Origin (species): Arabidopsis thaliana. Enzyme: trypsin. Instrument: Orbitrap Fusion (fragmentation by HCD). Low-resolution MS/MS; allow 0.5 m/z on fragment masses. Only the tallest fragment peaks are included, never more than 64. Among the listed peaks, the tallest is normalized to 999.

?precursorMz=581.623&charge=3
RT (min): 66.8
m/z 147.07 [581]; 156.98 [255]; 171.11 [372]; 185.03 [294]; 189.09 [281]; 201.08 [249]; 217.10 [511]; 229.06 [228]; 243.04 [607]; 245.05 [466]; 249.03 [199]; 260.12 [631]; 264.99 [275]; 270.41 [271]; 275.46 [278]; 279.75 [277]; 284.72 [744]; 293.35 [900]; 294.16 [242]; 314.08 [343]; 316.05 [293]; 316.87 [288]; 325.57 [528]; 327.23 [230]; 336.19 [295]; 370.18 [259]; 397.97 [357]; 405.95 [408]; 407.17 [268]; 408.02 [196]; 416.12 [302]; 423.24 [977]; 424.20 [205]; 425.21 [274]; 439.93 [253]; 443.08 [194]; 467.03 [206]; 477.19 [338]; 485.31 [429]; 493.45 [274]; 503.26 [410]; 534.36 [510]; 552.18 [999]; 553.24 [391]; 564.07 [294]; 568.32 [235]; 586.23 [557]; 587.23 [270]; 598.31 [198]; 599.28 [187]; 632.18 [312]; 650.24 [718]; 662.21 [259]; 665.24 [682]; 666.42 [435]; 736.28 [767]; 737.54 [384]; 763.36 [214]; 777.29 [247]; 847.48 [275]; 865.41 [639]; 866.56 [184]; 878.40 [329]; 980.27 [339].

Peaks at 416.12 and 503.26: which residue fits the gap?
Observed difference: 87.14. Matching residue: serine (S). Residue mass: 87.03.

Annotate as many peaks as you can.
147.07 -> y1 +K, 260.12 -> y2 +L, 423.24 -> y3 +Y, 552.18 -> y4 +E, 665.24 -> y5 +I, 736.28 -> y6 +A, 865.41 -> y7 +E, 217.10 -> b2 +TD, 416.12 -> b4 +KA, 503.26 -> b5 +S, 650.24 -> b6 +M(+15.99), 325.57 -> b6²⁺, 763.36 -> b7 +L, 878.40 -> b8 +D, 439.93 -> b8²⁺, 632.18 -> b6-H2O, 189.09 -> a2, 424.20 -> y3 13C, 553.24 -> y4 13C, 866.56 -> y7 13C

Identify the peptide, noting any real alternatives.
TDKASM(+15.99)LDEAIEYLK
ID confidence: almost certain, 99%
Also possible: nothing close

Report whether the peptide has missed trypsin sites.
Yes; the enzyme missed 1, after K3.

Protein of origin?
Transcription factor ALC (ALC, Q9FHA2), residues 126 to 140; the same sequence is also encoded elsewhere (other genes: 7).

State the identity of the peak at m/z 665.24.
The peak at m/z 665.24 is assigned to y5, which represents the last 5 residues (IEYLK), charge 1+.

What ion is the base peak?
The ion y4 accounts for m/z 552.18: the last 4 residues (EYLK), charge 1+.